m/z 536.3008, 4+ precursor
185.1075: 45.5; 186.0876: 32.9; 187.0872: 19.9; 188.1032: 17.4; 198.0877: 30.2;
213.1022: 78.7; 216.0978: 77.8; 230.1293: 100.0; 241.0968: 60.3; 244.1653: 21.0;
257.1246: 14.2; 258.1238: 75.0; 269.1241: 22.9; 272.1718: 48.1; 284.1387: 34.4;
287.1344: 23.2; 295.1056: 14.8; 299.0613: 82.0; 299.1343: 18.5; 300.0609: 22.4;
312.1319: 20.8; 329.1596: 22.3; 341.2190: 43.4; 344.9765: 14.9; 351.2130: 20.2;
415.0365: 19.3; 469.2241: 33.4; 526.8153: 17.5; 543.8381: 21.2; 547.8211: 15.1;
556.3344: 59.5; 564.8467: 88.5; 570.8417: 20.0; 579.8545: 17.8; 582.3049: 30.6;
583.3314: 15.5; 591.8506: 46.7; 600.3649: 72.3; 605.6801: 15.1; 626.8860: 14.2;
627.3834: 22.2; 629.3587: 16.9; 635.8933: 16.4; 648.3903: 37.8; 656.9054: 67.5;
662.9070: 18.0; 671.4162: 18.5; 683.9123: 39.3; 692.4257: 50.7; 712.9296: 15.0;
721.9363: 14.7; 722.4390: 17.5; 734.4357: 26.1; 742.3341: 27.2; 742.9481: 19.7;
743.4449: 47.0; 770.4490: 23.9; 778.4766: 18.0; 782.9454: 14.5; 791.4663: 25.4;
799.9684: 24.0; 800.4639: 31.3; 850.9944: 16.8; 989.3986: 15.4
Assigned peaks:
* 272.17 = y2 +PR
* 341.22 = y5^2 +PRR
* 778.48 = y6 +P
* 564.85 = y9^2 +PPR
* 600.36 = y10^2 +A
* 656.91 = y11^2 +L
* 692.43 = y12^2 +A
* 742.95 = y13^2 +T
* 799.97 = y14^2 +N
* 258.12 = b2 +WA
* 329.16 = b3 +A
* 556.33 = y9-NH3^2
* 591.85 = y10-NH3^2
* 648.39 = y11-NH3^2
* 683.91 = y12-NH3^2
* 734.44 = y13-NH3^2
* 791.47 = y14-NH3^2
* 230.13 = a2
* 186.09 = internal AN
* 188.10 = internal NT-CO
* 198.09 = internal NT-H2O
* 216.10 = internal NT
* 257.12 = internal AAN
* 269.12 = internal ANT-H2O
* 287.13 = internal ANT
* 351.21 = internal PPR
* 800.46 = y14^2 M+1
Top hit: WAANTNTALAPPRPPRRPR
Confidence: confident, 99%
Monoisotopic mass: 2141.1719 Da
Mass error: +1.0 ppm
Share of listed intensity explained: 55%

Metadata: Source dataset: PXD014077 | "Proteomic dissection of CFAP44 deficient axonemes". The biological material was derived from Leishmania mexicana MHOM/GT/2001/U1103. Proteolysis was carried out with trypsin. These are HCD spectra acquired on Q Exactive.